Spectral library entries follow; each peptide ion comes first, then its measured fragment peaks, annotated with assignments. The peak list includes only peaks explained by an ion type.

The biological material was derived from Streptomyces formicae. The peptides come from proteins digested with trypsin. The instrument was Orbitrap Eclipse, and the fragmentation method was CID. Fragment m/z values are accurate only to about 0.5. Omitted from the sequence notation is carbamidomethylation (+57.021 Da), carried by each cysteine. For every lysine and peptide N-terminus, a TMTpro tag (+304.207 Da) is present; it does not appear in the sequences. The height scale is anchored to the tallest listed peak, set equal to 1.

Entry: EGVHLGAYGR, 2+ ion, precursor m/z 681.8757
434.30; 0.131 b1
523.34; 0.157 y5
562.32; 0.075 a3
590.41; 0.196 b3
591.30; 0.076 b3 isotope
636.39; 0.159 y6
673.00; 1.000 parent-H2O^2
727.38; 0.103 b4
773.40; 0.175 y7
840.46; 0.123 b5
929.53; 0.355 y9
968.61; 0.066 b7
1131.53; 0.068 b8
1188.67; 0.142 b9
ID confidence: 99%

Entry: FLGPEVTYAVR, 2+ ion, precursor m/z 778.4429
305.25; 0.120 y5^2
424.32; 0.186 a1
452.31; 0.675 b1
537.35; 0.069 a2
565.36; 0.472 b2
622.35; 0.328 b3
708.47; 0.259 y6
769.38; 0.137 parent-H2O^2
848.47; 0.321 b5
934.46; 0.440 y8
947.45; 0.120 b6
991.54; 0.821 y9
992.59; 0.125 y9 isotope
1030.59; 0.066 b7-H2O
1048.61; 0.144 b7
1104.59; 1.000 y10
1105.48; 0.145 y10 isotope
1211.71; 0.074 b8
1282.67; 0.152 b9
1381.80; 0.256 b10
ID confidence: 99%

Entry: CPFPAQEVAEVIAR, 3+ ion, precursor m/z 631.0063
246.10; 0.267 y2
359.20; 0.316 y3
458.39; 0.260 y4
465.22; 0.452 b1
466.28; 0.142 b1 isotope
567.66; 1.000 b7^2
587.36; 0.525 y5
588.40; 0.159 y5 isotope
591.86; 0.447 y11^2
617.34; 0.779 b8^2
653.29; 0.221 b9^2
658.31; 0.768 y6
659.29; 0.239 y6 isotope
709.34; 0.824 b3
717.83; 0.302 b10^2
757.44; 0.347 y7
767.34; 0.566 b11^2
823.92; 0.708 b12^2
859.44; 0.315 b13^2 or b5-H2O
877.44; 0.157 b5
886.48; 0.234 y8
887.47; 0.149 y8 isotope
1182.62; 0.231 y11
ID confidence: 99%